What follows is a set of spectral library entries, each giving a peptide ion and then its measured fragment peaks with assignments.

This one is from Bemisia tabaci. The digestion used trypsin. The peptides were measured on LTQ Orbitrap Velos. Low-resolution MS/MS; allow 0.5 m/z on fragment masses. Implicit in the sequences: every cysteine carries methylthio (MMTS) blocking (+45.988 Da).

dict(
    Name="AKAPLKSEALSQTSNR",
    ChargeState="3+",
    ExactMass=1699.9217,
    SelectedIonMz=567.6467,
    mz=np.array([200.19, 228.18, 253.31, 271.34, 289.21, 294.47, 337.99, 339.57, 346.87, 376.39, 394.67, 448.99, 469.55, 474.95, 477.32, 478.45, 481.45, 491.54, 492.42, 496.37, 505.48, 518.57, 524.24, 525.30, 528.58, 529.43, 532.35, 533.41, 535.47, 537.18, 537.96, 538.83, 539.99, 543.88, 544.48, 546.69, 548.65, 549.30, 550.27, 551.32, 554.23, 555.85, 556.70, 557.80, 558.70, 559.34, 587.22, 588.41, 593.04, 604.22, 605.28, 606.26, 609.46, 610.83, 612.91, 626.31, 641.45, 654.66, 663.27, 664.01, 667.79, 669.14, 674.36, 675.36, 679.30, 692.31, 693.32, 697.34, 698.44, 707.13, 707.84, 716.08, 716.90, 730.67, 733.51, 739.46, 740.45, 742.62, 743.49, 748.29, 751.58, 752.34, 764.04, 805.38, 806.40, 810.43, 811.53, 825.43, 826.55, 849.45, 850.35, 876.37, 896.48, 897.47, 954.38, 1009.51, 1010.50, 1025.43, 1092.43]),
    ab=np.array([74, 13, 23, 50, 15, 13, 11, 11, 19, 54, 11, 22, 10, 19, 134, 33, 17, 34, 15, 29, 121, 13, 44, 28, 14, 28, 15, 27, 16, 12, 17, 11, 30, 15, 29, 25, 39, 71, 119, 30, 11, 95, 21, 32, 16, 20, 11, 17, 10, 23, 83, 19, 18, 18, 73, 14, 10, 13, 33, 32, 15, 10, 20, 17, 12, 168, 54, 13, 16, 128, 29, 550, 54, 11, 13, 30, 13, 148, 55, 15, 999, 187, 14, 26, 13, 29, 12, 12, 12, 25, 10, 16, 18, 18, 12, 46, 11, 11, 12]),
    annotation=["b2", "", "b3-H2O", "", "", "", "", "", "", "y3", "", "b9++", "", "", "y4", "y4 isotope", "", "", "", "", "b10++", "", "", "", "", "", "", "", "", "", "", "", "", "", "", "", "", "", "", "", "", "", "", "", "", "", "", "", "", "", "y5", "y5 isotope", "", "", "b12++", "", "", "", "", "", "", "", "y6-H2O", "", "", "y6", "y6 isotope", "", "", "b14++ or y13-H2O++", "", "y13++", "", "", "", "", "", "y14-H2O++", "", "", "y14++", "", "", "y7", "y7 isotope", "", "", "", "", "", "", "", "", "", "", "b10", "b10 isotope", "", ""]
)
Est. probability: 0.99